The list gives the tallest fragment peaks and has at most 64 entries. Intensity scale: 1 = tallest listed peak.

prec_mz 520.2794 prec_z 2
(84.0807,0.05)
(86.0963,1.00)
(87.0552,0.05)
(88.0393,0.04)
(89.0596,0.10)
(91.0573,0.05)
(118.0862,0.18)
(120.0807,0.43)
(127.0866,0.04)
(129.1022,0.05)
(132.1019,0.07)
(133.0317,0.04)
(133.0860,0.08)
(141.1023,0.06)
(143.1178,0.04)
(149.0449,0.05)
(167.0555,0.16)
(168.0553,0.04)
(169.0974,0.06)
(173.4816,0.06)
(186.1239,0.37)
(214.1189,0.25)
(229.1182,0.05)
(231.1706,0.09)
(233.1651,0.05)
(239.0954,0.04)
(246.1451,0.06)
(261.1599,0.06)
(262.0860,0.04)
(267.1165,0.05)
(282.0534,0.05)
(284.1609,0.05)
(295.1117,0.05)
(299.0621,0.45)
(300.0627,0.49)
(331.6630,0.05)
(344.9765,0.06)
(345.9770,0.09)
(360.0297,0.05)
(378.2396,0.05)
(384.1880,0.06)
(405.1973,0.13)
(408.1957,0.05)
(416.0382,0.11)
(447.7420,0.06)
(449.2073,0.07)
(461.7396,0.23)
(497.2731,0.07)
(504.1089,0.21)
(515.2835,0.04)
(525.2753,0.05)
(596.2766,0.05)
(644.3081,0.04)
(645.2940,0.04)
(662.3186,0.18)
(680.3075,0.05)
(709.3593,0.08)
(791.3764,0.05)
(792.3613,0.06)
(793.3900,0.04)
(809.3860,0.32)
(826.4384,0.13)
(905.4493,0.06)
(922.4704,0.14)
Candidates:
#1 NVTSIM(+15.99)FLV (confidence 99%)
Modifications: oxidation on M6 | Elemental formula: C47H78N10O14S | Mass error: +2.2 ppm | Explained intensity: 54% | Backbone bonds with an ion: 5 of 8 | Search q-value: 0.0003 | Neutral mass: 1038.544 Da | Residues the ladder does not order: N1-V2, T3-I5
Fragment ions: 86.0963 -> immonium L/I | 87.0552 -> a1 | 118.0862 -> y1 | 120.0807 -> immonium F | 186.1239 -> a2 | 214.1189 -> b2 | 231.1706 -> y2 | 233.1651 -> internal FL-CO | 261.1599 -> internal FL | 267.1165 -> internal M(+15.99)F-CO | 295.1117 -> internal M(+15.99)F | 378.2396 -> y3 | 384.1880 -> b4-H2O | 408.1957 -> internal IM(+15.99)F | 449.2073 -> internal TSIM(+15.99) | 497.2731 -> b5-H2O | 515.2835 -> b5 | 525.2753 -> y4 | 644.3081 -> b6-H2O | 645.2940 -> b6-NH3 | 662.3186 -> b6 | 791.3764 -> b7-H2O | 792.3613 -> b7-NH3 | 809.3860 -> b7 | 826.4384 -> y7 | 905.4493 -> b8-NH3 | 922.4704 -> b8

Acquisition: Taxonomy: Homo sapiens. Experimental condition: run type: fraction series; strain: SK-N-MC expressing HLA-A*02:01; material: cells; health: Ewing sarcoma; treatment: interferon gamma; dose: 100 IU/mL; time: 24 h; extract: HLA class I peptides (bb7.2 immunoprecipitation); fraction: 4. A protease was not used on the sample before the peptides were measured. Instrument: Orbitrap Fusion (fragmentation by HCD).